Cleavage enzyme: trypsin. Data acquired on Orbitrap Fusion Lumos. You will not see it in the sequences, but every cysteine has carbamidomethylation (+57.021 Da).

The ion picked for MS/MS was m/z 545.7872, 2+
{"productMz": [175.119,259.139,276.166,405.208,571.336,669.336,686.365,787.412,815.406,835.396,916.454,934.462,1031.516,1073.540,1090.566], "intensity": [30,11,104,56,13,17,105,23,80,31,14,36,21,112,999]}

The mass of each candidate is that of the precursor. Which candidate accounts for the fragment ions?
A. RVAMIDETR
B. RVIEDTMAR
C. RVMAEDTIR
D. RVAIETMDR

A fits best.

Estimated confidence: high, 99%
Peak annotations:
y1 +R 175.12
y2 +T 276.17
y3 +E 405.21
y7 835.40
y8 +V 934.46
b5 571.34
b6 +D 686.37
b7 +E 815.41
b8 +T 916.45
y2-NH3 259.14
b6-NH3 669.34
a7 787.41
prec 1090.57